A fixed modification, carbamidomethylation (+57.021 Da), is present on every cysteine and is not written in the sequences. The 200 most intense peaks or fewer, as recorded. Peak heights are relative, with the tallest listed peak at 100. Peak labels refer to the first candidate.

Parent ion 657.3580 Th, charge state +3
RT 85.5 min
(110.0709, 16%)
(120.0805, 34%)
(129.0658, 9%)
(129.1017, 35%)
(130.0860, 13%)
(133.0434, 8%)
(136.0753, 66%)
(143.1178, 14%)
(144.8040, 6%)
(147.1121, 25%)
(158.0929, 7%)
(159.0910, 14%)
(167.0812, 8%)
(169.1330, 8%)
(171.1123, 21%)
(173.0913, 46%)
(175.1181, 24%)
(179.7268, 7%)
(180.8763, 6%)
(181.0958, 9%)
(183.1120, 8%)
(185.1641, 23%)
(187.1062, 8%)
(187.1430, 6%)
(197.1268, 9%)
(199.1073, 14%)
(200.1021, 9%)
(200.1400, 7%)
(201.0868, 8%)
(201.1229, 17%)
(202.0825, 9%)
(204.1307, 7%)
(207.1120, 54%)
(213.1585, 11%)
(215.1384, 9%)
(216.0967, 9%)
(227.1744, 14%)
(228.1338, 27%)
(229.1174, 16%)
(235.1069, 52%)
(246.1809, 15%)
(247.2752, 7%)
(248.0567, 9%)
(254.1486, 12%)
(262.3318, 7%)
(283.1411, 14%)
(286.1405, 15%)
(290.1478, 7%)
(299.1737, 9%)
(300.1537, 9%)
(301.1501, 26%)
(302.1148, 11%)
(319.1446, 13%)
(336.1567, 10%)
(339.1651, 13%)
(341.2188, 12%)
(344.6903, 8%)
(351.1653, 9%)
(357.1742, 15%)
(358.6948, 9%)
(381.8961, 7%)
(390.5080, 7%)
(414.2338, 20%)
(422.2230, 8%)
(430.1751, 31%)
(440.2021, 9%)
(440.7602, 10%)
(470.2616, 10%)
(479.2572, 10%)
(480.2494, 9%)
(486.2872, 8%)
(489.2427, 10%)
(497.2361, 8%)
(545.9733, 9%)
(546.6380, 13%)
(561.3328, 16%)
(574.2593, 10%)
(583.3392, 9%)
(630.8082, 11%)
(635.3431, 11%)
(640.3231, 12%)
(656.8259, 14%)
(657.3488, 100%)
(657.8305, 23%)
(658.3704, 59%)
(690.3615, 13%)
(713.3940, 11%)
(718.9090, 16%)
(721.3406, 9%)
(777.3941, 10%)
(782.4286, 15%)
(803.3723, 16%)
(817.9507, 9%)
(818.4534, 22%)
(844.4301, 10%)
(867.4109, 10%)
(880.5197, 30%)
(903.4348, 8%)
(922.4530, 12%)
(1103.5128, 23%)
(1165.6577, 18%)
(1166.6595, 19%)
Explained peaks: 147.1121 -> y1; 246.1809 -> y2; 880.5197 -> y8; 440.7602 -> y8++; 1165.6577 -> y11; 583.3392 -> y11++; 718.9090 -> y14++; 817.9507 -> y16++; 235.1069 -> b2; 336.1567 -> b3; 129.1017 -> y1-H2O; 130.0860 -> y1-NH3; 690.3615 -> b14-H2O++; 207.1120 -> a2; 228.1338 -> int AVG; 286.1405 -> int PTS; 300.1537 -> int TPT; 357.1742 -> int PTSA; 470.2616 -> int PTSAI; 479.2572 -> int HIDL; 110.0709 -> imm. H; 136.0753 -> imm. Y; 1166.6595 -> y11 13C
Proposed sequence: AYTPTSAIDAVGHIDLVVK
P(correct): 90%
Theoretical neutral mass: 1969.0520 Da
Error: +0.1 ppm
Intensity explained: 31%
Bonds covered: 7 of 18
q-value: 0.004
Precursor neutral mass: 1969.052 Da

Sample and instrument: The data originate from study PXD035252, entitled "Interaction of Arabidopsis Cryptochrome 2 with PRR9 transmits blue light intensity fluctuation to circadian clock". Taxonomy: Arabidopsis thaliana. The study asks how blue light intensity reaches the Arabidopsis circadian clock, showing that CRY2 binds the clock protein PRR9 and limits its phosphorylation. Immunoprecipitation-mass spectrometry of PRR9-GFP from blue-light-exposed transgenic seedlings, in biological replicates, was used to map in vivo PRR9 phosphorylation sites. Protease: trypsin. The instrument in this experiment was Orbitrap Fusion Lumos; ions were fragmented by HCD.